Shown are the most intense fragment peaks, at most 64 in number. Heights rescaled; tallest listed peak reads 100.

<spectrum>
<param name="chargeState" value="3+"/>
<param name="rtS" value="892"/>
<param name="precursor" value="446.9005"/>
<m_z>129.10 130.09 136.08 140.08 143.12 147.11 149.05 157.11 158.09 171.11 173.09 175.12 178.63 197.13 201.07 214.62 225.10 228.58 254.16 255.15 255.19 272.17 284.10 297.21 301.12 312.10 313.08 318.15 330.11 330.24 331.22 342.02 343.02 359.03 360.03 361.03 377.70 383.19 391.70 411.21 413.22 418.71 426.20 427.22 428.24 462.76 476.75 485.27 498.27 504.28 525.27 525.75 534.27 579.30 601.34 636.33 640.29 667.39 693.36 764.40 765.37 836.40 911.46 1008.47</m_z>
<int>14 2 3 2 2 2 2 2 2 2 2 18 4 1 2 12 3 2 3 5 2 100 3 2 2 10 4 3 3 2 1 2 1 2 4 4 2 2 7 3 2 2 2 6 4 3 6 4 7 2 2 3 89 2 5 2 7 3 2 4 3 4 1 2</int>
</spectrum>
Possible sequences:
- RRDPAGEAVDPR	0.99
Modifications: none
Elemental formula: C54H91N21O19
Monoisotopic mass: 1337.6800 Da
Error: -0.3 ppm
Matched intensity: 69%
Backbone bonds with an ion: 7 of 11
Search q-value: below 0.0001
Source protein: Zinc finger CCHC domain-containing protein 3 (ZCCHC3, Q9NUD5)
Protein positions: 101-112
Assignments: internal AV-CO 143.12, b2++ 157.11, y1-NH3 158.09, internal AV 171.11, y1 175.12, b3++ 214.62, y2-H2O 254.16, y2-NH3 255.15, y2 272.17, b7-NH3++ 383.19, b7++ 391.70, b3-NH3 411.21, b8-NH3++ 418.71, internal PAGEA 426.20, b8++ 427.22, b3 428.24, b9++ 476.75, b10-H2O++ 525.27, b10-NH3++ 525.75, b10++ 534.27, b5-NH3 579.30, b6-NH3 636.33, b7-NH3 765.37, b8-NH3 836.40, y9 911.46, y10-H2O 1008.47

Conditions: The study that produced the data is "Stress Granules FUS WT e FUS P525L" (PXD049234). This sample is of Homo sapiens origin. Conditions of this sample: material: stress granule immunoprecipitate; genotype: FUS P525L; treatment: anti-GFP pull-down (GFP-G3BP1); stress: sodium arsenite 0.5 mM. Proteins were proteolysed with trypsin. Fragmentation by HCD; spectra measured on Orbitrap Exploris 480.